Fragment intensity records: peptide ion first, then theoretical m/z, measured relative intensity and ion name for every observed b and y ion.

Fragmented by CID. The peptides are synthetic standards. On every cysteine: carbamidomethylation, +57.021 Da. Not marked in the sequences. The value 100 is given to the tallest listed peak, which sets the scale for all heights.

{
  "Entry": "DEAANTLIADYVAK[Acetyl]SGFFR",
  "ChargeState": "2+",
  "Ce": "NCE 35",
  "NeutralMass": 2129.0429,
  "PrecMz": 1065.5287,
  "msms": {"316.11": [1, "b3"], "322.19": [8, "y2"], "387.15": [2, "b4"], "469.26": [9, "y3"], "501.19": [3, "b5"], "526.28": [23, "y4"], "602.24": [7, "b6"], "613.31": [79, "y5"], "616.31": [4, "y10^2+"], "651.83": [4, "y11^2+"], "708.37": [4, "y12^2+"], "715.33": [12, "b7"], "759.38": [3, "b14^2+"], "764.91": [6, "y13^2+"], "783.41": [63, "y6"], "802.89": [6, "b15^2+"], "815.44": [3, "y14^2+"], "828.41": [19, "b8"], "831.40": [3, "b16^2+"], "854.45": [80, "y7"], "872.46": [8, "y15^2+"], "899.45": [15, "b9"], "907.98": [12, "y16^2+"], "943.49": [10, "y17^2+"], "953.52": [32, "y8"], "978.47": [8, "b18^2+"], "1008.02": [10, "y18^2+"], "1014.47": [20, "b10"], "1116.58": [23, "y9"], "1177.54": [18, "b11"], "1231.61": [45, "y10"], "1276.61": [28, "b12"], "1302.65": [100, "y11"], "1347.64": [16, "b13"], "1415.73": [56, "y12"], "1517.75": [27, "b14"], "1528.82": [14, "y13"], "1604.78": [13, "b15"], "1629.86": [8, "y14"], "1661.80": [4, "b16"], "1743.91": [5, "y15"], "1808.87": [5, "b17"], "1955.94": [5, "b18"]}
}

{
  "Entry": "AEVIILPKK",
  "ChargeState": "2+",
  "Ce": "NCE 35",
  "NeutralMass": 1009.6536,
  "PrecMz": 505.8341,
  "msms": {"147.11": [2, "y1"], "201.09": [60, "b2"], "243.18": [4, "y4^2+"], "275.21": [3, "y2"], "300.16": [62, "b3"], "356.26": [6, "y6^2+"], "372.26": [45, "y3"], "405.79": [73, "y7^2+"], "413.24": [39, "b4"], "432.78": [6, "b8^2+"], "470.32": [10, "y8^2+"], "485.34": [68, "y4"], "526.32": [22, "b5"], "598.43": [100, "y5"], "639.41": [19, "b6"], "711.51": [92, "y6"], "736.46": [1, "b7"], "810.58": [64, "y7"], "864.56": [2, "b8"]}
}

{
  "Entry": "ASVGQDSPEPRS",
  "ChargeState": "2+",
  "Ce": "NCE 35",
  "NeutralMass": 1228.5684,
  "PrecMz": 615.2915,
  "msms": {"258.14": [2, "b3"], "262.15": [3, "y2"], "315.17": [6, "b4"], "359.20": [78, "y3"], "443.22": [11, "b5"], "458.21": [6, "y8^2+"], "486.72": [13, "y9^2+"], "488.25": [6, "y4"], "536.26": [62, "y10^2+"], "558.25": [23, "b6"], "562.77": [100, "b11^2+"], "585.30": [91, "y5"], "645.28": [19, "b7"], "672.33": [48, "y6"], "742.34": [10, "b8"], "787.36": [57, "y7"], "871.38": [52, "b9"], "915.42": [16, "y8"], "968.43": [1, "b10"], "972.44": [49, "y9"], "1071.51": [4, "y10"]}
}

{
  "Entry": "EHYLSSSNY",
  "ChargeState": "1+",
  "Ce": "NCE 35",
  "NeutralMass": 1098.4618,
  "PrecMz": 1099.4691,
  "msms": {"383.16": [2, "y3"], "430.17": [80, "b3"], "470.19": [3, "y4"], "543.26": [58, "b4"], "557.22": [14, "y5"], "630.29": [46, "b5"], "670.30": [41, "y6"], "717.32": [35, "b6"], "804.35": [34, "b7"], "833.37": [74, "y7"], "918.40": [100, "b8"], "970.43": [18, "y8"]}
}

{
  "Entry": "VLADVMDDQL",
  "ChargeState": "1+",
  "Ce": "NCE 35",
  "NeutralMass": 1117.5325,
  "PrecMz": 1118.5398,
  "msms": {"399.22": [4, "b4"], "490.21": [7, "y4"], "498.29": [10, "b5"], "621.25": [18, "y5"], "629.33": [22, "b6"], "720.32": [9, "y6"], "744.36": [20, "b7"], "835.35": [3, "y7"], "859.39": [34, "b8"], "906.39": [14, "y8"], "987.45": [100, "b9"], "1019.47": [2, "y9"]}
}

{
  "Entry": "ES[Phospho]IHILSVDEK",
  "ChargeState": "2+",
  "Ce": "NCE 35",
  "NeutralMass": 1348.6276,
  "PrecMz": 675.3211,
  "msms": {"276.16": [100, "y2"], "289.15": [2, "y5^2+"], "297.05": [3, "b2"], "330.64": [1, "b5^2+"], "345.69": [5, "y6^2+"], "391.18": [26, "y3"], "402.23": [2, "y7^2+"], "410.13": [4, "b3"], "470.76": [26, "y8^2+"], "480.23": [5, "b8^2+"], "490.25": [19, "y4"], "527.30": [28, "y9^2+"], "537.75": [6, "b9^2+"], "547.19": [16, "b4"], "577.28": [96, "y5"], "602.27": [6, "b10^2+"], "660.28": [25, "b5"], "690.37": [66, "y6"], "773.36": [5, "b6"], "803.45": [29, "y7"], "860.39": [5, "b7"], "940.51": [19, "y8"], "959.46": [21, "b8"], "1053.59": [6, "y9"], "1074.49": [28, "b9"], "1203.53": [7, "b10"]}
}

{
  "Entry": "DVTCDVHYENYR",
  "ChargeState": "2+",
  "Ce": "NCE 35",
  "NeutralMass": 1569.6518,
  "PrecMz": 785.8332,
  "msms": {"316.15": [4, "b3"], "338.18": [4, "y2"], "441.20": [4, "y6^2+"], "452.23": [17, "y3"], "476.18": [4, "b4"], "490.73": [4, "y7^2+"], "548.25": [3, "y8^2+"], "581.27": [35, "y4"], "591.21": [11, "b5"], "628.26": [29, "y9^2+"], "678.79": [100, "y10^2+"], "690.28": [10, "b6"], "728.32": [41, "y11^2+"], "744.33": [75, "y5"], "827.34": [31, "b7"], "881.39": [96, "y6"], "980.46": [35, "y7"], "990.40": [19, "b8"], "1095.49": [24, "y8"], "1119.44": [13, "b9"], "1233.48": [5, "b10"], "1255.52": [13, "y9"], "1356.56": [8, "y10"], "1396.55": [4, "b11"]}
}

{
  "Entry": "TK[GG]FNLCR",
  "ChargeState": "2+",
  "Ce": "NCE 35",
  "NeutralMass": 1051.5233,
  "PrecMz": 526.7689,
  "msms": {"175.12": [3, "y1"], "335.15": [13, "y2"], "344.19": [23, "b2"], "448.23": [9, "y3"], "476.25": [12, "y6^2+"], "491.26": [11, "b3"], "562.28": [20, "y4"], "605.30": [2, "b4"], "709.35": [100, "y5"], "718.39": [5, "b5"], "878.42": [4, "b6"]}
}

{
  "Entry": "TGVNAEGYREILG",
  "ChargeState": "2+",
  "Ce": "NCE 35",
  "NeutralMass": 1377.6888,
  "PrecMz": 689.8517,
  "msms": {"258.14": [2, "b3"], "372.19": [3, "b4"], "431.25": [1, "y4"], "443.22": [4, "b5"], "474.73": [5, "b9^2+"], "539.25": [42, "b10^2+"], "561.28": [4, "y10^2+"], "572.27": [6, "b6"], "587.35": [30, "y5"], "595.79": [57, "b11^2+"], "610.82": [3, "y11^2+"], "629.29": [7, "b7"], "639.33": [21, "y12^2+"], "652.34": [100, "b12^2+"], "750.41": [6, "y6"], "792.35": [4, "b8"], "807.44": [21, "y7"], "936.48": [15, "y8"], "948.45": [14, "b9"], "1007.52": [8, "y9"], "1077.50": [14, "b10"], "1121.56": [8, "y10"], "1190.58": [28, "b11"]}
}

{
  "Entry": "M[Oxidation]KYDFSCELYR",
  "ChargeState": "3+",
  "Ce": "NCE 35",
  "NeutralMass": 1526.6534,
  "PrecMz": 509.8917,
  "msms": {"169.59": [3, "y2^2+"], "175.12": [16, "y1"], "226.14": [3, "y3^2+"], "276.14": [5, "b2"], "277.62": [5, "b4^2+"], "290.66": [8, "y4^2+"], "338.18": [51, "y2"], "351.15": [14, "b5^2+"], "370.67": [84, "y5^2+"], "394.67": [41, "b6^2+"], "414.19": [62, "y6^2+"], "439.20": [8, "b3"], "451.27": [84, "y3"], "474.68": [65, "b7^2+"], "487.72": [24, "y7^2+"], "539.20": [59, "b8^2+"], "545.24": [3, "y8^2+"], "554.23": [14, "b4"], "580.31": [100, "y4"], "595.75": [30, "b9^2+"], "626.77": [8, "y9^2+"], "677.28": [19, "b10^2+"], "690.82": [5, "y10^2+"], "701.30": [38, "b5"], "740.34": [59, "y5"], "788.33": [38, "b6"], "827.37": [16, "y6"], "948.36": [5, "b7"]}
}